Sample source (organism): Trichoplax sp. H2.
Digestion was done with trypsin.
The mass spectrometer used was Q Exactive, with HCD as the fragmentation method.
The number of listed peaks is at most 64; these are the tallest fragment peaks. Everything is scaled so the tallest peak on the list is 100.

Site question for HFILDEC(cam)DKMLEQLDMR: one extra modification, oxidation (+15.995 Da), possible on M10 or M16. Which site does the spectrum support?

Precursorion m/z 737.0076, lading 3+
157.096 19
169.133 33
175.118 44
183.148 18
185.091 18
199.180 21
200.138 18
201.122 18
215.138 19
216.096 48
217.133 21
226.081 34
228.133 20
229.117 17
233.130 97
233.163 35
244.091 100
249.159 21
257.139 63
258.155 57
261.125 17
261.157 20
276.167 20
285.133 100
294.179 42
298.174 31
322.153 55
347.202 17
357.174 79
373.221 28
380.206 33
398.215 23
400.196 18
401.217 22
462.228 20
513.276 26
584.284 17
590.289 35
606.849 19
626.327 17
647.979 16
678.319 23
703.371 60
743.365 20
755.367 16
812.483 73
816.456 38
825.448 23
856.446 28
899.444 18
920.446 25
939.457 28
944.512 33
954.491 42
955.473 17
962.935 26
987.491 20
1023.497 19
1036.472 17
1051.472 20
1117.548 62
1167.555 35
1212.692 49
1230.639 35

The modification is on M16: HFILDEC(cam)DKMLEQLDM(ox)R. y(2) at 322.153, y(5) at 678.319 and y(7) at 920.446 can be matched with the modification on M16, but not with it on M10.

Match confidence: 99%
Ion assignments: 285.133 [b(2)] | 357.174 [int(QLD)] | 257.139 [a(2)] | 258.155 [y(2)-CH4SO] | 322.153 [y(2)] | 175.118 [y(1)] | 590.289 [y(9)²⁺] | 380.206 [b(3)-H2O] | 856.446 [y(7)-CH4SO] | 962.935 [y(15)²⁺] | 920.446 [y(7)] | 398.215 [b(3)] | 678.319 [y(5)] | 987.491 [y(8)-CH4SO] | 743.365 [y(6)-CH4SO] | 626.327 [b(5)] | 1036.472 [y(16)²⁺] | 755.367 [b(6)]